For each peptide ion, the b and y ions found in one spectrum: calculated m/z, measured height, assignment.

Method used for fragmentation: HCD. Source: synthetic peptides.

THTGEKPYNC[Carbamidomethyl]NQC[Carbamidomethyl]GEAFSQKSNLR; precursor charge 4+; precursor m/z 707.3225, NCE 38
175.119=150 y1
239.114=999 b2
288.203=45 y2
309.190=29 y5^2
340.162=148 b3
397.183=24 b4
402.246=99 y3
416.735=122 y7^2
457.722=21 b8^2
489.278=469 y4
490.270=211 y8^2
525.788=87 y9^2
526.226=75 b5
594.759=22 b10^2
617.373=322 y5
618.820=76 y11^2
651.780=56 b11^2
654.321=68 b6
698.836=83 y12^2
715.810=31 b12^2
745.432=189 y6
819.886=22 y14^2
824.336=40 b14^2
832.464=519 y7
899.902=24 y15^2
914.437=20 b8
956.923=26 y16^2
979.532=241 y8
1050.569=154 y9
1086.981=43 y18^2
1179.612=47 y10
1236.633=119 y11
1396.664=75 y12

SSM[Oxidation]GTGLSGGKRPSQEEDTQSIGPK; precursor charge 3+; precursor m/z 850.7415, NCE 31
147.113=75 y1
175.071=93 b2
244.166=225 y2
301.187=422 y3
322.107=77 b3
379.128=70 b4
414.271=57 y4
480.176=37 b5
501.303=50 y5
537.197=33 b6
568.280=84 b12^2
650.281=88 b7
660.322=61 b14^2
708.336=36 y13^2
730.409=148 y7
737.313=33 b8
786.387=203 y14^2
878.945=184 y16^2
907.456=561 y17^2
910.908=69 b18^2
950.972=999 y18^2
974.479=40 y9
1007.514=266 y19^2
1036.024=935 y20^2
1086.548=279 y21^2
1103.521=36 y10
1115.059=674 y22^2
1125.519=46 b22^2
1415.665=60 y13

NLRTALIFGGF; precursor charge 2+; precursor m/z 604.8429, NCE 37
166.086=999 y1
223.108=487 y2
228.134=28 b2
278.664=10 b5^2
280.129=161 y3
335.206=15 b6^2
384.235=78 b3
391.748=3 b7^2
427.198=75 y4
485.283=31 b4
540.282=11 y5
556.320=149 b5
669.404=790 b6
782.488=720 b7
929.557=154 b8
981.552=21 y9
986.578=117 b9
1043.600=111 b10

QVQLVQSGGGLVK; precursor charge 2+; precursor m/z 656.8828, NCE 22
147.113=113 y1
228.134=277 b2
246.181=53 y2
356.193=166 b3
359.265=17 y3
416.287=19 y4
422.748=8 y9^2
469.277=193 b4
473.308=36 y5
479.290=20 y10^2
530.330=153 y6
543.319=205 y11^2
568.345=189 b5
592.854=22 y12^2
617.362=381 y7
696.404=55 b6
745.420=999 y8
783.436=32 b7
844.489=602 y9
954.500=7 b10
957.573=384 y10
1067.584=30 b11
1085.631=547 y11
1166.653=45 b12
1184.700=11 y12

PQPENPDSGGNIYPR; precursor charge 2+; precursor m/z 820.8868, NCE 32
175.119=34 y1
226.119=788 b2
272.172=139 y2
435.235=103 y3
452.214=60 b4
538.262=102 y10^2
548.319=25 y4
566.257=56 b5
595.283=60 y11^2
662.362=20 y5
708.331=525 y13^2
719.383=26 y6
776.405=87 y7
778.337=14 b7
863.437=278 y8
978.464=64 y9
1075.517=716 y10
1189.560=245 y11
1318.602=74 y12
1415.655=999 y13

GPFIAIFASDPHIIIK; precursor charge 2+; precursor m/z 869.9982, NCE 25
147.113=167 y1
155.081=95 b2
260.197=190 y2
302.150=452 b3
373.281=299 y3
415.234=244 b4
486.271=630 b5
486.365=49 y4
570.824=16 y10^2
599.355=618 b6
623.424=28 y5
627.366=10 y11^2
662.885=47 y12^2
719.427=120 y13^2
720.477=742 y6
740.403=37 b14^2
746.424=246 b7
792.961=7 y14^2
796.945=41 b15^2
817.461=210 b8
835.504=186 y7
904.493=77 b9
922.536=488 y8
993.573=580 y9
1019.520=136 b10
1140.641=999 y10
1253.725=432 y11
1324.762=430 y12
1366.715=151 b13
1437.846=47 y13
1479.799=80 b14
1584.915=24 y14
1592.884=55 b15

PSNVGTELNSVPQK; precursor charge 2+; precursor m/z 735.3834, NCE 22
147.113=49 y1
185.092=96 b2
299.135=182 b3
372.224=999 y3
398.203=392 b4
455.225=64 b5
471.293=66 y4
556.273=80 b6
643.341=57 y12^2
672.367=159 y6
685.315=130 b7
785.452=94 y7
912.442=89 b9
914.494=113 y8
1015.542=137 y9
1072.563=488 y10
1098.543=261 b11
1171.632=108 y11

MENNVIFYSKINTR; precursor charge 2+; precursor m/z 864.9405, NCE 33
175.119=48 y1
261.090=162 b2
276.167=37 y2
375.133=105 b3
390.210=112 y3
441.246=30 y7^2
489.176=231 b4
503.294=110 y4
514.780=36 y8^2
571.322=49 y9^2
588.245=291 b5
631.389=84 y5
718.421=256 y6
734.899=88 y12^2
799.420=23 y13^2
881.484=428 y7
1028.552=947 y8
1141.636=999 y9
1240.705=154 y10
1354.748=60 y11
1468.791=37 y12

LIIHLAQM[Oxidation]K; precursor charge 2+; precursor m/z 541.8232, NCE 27
147.113=55 y1
227.175=562 b2
294.148=88 y2
340.259=63 b3
372.197=466 y6^2
395.253=20 b7^2
422.207=49 y3
428.739=999 y7^2
468.770=16 b8^2
477.318=189 b4
485.281=179 y8^2
493.244=267 y4
590.402=134 b5
606.328=331 y5
661.440=57 b6
743.387=416 y6
789.498=70 b7
856.471=314 y7
936.534=39 b8
969.555=12 y8

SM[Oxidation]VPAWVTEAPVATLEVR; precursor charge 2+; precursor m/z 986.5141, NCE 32
175.119=58 y1
235.075=483 b2
274.187=102 y2
334.143=168 b3
403.230=23 y3
431.196=18 b4
502.233=66 b5
516.314=27 y4
617.362=44 y5
819.946=74 y15^2
869.480=32 y16^2
884.520=723 y8
955.557=437 y9
1084.600=276 y10
1088.508=12 b10
1185.647=999 y11
1284.716=648 y12
1470.795=261 y13
1541.832=88 y14
1638.885=525 y15
1737.953=27 y16